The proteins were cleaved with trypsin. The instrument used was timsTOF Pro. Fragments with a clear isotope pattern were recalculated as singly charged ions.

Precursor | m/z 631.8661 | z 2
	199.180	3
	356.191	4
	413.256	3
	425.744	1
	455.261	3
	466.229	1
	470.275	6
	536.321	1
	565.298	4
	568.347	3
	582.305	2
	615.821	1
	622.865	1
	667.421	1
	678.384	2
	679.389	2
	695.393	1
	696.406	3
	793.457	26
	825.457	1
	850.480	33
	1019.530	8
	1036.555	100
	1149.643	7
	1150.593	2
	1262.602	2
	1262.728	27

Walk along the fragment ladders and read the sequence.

Charge 2+ and m/z 631.8661 put the neutral mass of the precursor at 1261.718 Da.

y ladder from the C-terminus, baseline water + proton = 19.018:
y 356.191: +337.173 = an unassigned stretch
y 455.261: +99.070 = V
y 568.347: +113.086 = L/I
y 696.406: +128.059 = Q
y 793.457: +97.051 = P
y 850.480: +57.023 = G
y 1036.555: +186.075 = W
y 1149.643: +113.088 = L/I
From: last y ion; to: whole peptide (MH+); difference: 113.08 = L/I

The b ions, taken from the N-terminus, build up from a proton (1.007):
b 413.256: +412.249 = an unassigned stretch
b 470.275: +57.019 = G
b 695.393: +225.118 = possibly P + Q

Combined: LLWGPQLV{337.173}. These steps give only the mass of each gap. I and L are not distinguished.

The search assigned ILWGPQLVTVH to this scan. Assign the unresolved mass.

TVH accounts for the 337.173 gap (calc. 337.175).
Calculated mass 1261.718 Da; observed 1261.718 Da.

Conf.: 0.99
Explained peaks:
| m/z | ion |
|---|---|
| 199.180 | a(2)+ |
| 356.191 | y(3)+ |
| 413.256 | b(3)+ |
| 425.744 | y(8)++ |
| 455.261 | y(4)+ |
| 470.275 | b(4)+ |
| 568.347 | y(5)+ |
| 622.865 | precursor-H2O++ |
| 695.393 | b(6)+ |
| 696.406 | y(6)+ |
| 793.457 | y(7)+ |
| 850.480 | y(8)+ |
| 1019.530 | y(9)-NH3+ |
| 1036.555 | y(9)+ |
| 1149.643 | y(10)+ |
| 1262.728 | precursor+ |